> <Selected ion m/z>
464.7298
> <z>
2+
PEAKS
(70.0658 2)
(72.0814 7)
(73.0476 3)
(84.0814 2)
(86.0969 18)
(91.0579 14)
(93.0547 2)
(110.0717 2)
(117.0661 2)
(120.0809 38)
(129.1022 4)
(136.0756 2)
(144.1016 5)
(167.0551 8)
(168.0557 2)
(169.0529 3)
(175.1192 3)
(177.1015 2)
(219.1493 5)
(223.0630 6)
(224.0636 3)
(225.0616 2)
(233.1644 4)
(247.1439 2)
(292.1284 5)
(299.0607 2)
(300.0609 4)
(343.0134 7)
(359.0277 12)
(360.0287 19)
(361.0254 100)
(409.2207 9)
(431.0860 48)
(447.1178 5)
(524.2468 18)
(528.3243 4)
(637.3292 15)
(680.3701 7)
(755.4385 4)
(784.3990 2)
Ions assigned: y1 +R 175.1192, y3 +SF 409.2207, y4 +D 524.2468, y5 +I 637.3292, y6 +F 784.3990, b3 +SGF 292.1284, a2 117.0661, imm. L/I 86.0969, imm. F 120.0809
Ranked matches:
* SGFIDSFR: 99%
Modified residues: none
Precursor error: +0.0 ppm
Share of listed intensity explained: 27%
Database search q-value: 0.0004
Neutral mass: 927.445 Da
Residues whose order the peaks leave open: S1-G2, S6-F7

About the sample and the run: The specimen is from Flavobacterium johnsoniae. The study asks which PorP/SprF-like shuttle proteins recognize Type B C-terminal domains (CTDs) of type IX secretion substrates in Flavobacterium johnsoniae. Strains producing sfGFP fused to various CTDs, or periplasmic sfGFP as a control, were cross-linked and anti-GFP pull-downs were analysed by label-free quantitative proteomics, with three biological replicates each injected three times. Conditions of this sample: strain: CJ1827 (streptomycin-resistant derivative of ATCC 17061); material: cell lysate; medium: Casitone Yeast Extract (CYE); extract: anti-GFP co-immunoprecipitation after DSSO cross-linking. Digestion protease: trypsin. Acquisition instrument: Q Exactive Plus. Fragment peaks have been charge-reduced to 1+ wherever their charge could be determined.